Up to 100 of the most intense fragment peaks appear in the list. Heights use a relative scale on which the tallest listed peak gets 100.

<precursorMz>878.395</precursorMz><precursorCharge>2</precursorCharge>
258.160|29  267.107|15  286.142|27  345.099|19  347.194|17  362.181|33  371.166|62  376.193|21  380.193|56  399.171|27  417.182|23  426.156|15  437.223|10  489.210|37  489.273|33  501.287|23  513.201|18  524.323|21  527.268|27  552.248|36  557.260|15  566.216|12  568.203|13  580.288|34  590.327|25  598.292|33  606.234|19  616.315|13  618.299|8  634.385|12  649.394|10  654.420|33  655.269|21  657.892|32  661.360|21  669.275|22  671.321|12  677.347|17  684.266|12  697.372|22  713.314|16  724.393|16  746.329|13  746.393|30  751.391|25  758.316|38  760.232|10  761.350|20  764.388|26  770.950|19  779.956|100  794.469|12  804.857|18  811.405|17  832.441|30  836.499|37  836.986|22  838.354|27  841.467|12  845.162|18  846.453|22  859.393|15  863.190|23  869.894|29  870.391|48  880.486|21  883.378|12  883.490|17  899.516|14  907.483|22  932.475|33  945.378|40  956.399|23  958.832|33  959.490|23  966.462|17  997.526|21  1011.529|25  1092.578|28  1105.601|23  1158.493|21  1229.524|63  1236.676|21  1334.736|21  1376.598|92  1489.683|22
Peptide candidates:
  [+42.0106]-SHIFAVNMFDDFDR	0.65
Precursor neutral mass: 1754.775 Da
Peak assignments: y11 at 1376.60, y10 at 1229.52, b3 at 380.19, precursor-NH3++ 13C at 870.39, y7 at 945.38, y4 at 552.25, b5-H2O at 580.29, b5 at 598.29, b3-H2O at 362.18, precursor-NH3++ at 869.89, b4 at 527.27, b6 at 697.37, y12 at 1489.68, y9 at 1158.49, y13-H2O++ at 804.86, b7 at 811.41, b2 at 267.11, y3 at 437.22

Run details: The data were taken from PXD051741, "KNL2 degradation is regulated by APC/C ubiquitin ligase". Sample origin: Arabidopsis thaliana. Experimental condition: extract: IgG bead affinity purification, in-gel tryptic digest. The peptides come from proteins digested with trypsin. Mass spectrometer used: maXis.